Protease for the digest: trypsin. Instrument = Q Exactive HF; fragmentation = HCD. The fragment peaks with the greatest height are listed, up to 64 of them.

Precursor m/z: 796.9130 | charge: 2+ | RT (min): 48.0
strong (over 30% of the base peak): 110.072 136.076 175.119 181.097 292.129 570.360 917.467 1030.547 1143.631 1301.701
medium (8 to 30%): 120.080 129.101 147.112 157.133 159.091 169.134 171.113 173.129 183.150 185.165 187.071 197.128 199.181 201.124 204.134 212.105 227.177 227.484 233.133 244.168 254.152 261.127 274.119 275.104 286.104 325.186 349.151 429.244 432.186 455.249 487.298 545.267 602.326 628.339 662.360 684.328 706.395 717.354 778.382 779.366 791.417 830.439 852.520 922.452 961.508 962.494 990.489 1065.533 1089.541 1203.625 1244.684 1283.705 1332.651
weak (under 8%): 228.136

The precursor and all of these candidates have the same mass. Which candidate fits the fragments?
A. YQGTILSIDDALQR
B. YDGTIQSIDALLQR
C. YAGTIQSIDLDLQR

A, that is, YQGTILSIDDALQR. b and y ions matched in the spectrum: 12 for A, 1 for B and 3 for C.

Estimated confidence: 0.99
Peaks accounted for:
| m/z | ion |
|---|---|
| 175.119 | y1 |
| 487.298 | y4 |
| 602.326 | y5 |
| 717.354 | y6 |
| 830.439 | y7 |
| 917.467 | y8 |
| 1030.547 | y9 |
| 1143.631 | y10 |
| 1244.684 | y11 |
| 1301.701 | y12 |
| 292.129 | b2 |
| 349.151 | b3 |
| 1283.705 | y12-H2O |
| 274.119 | b2-H2O |
| 275.104 | b2-NH3 |
| 432.186 | b4-H2O |
| 545.267 | b5-H2O |
| 173.129 | int. LS-CO |
| 187.071 | int. DA |
| 199.181 | int. IL-CO |
| 201.124 | int. LS |
| 227.177 | int. IL |
| 136.076 | imm Y |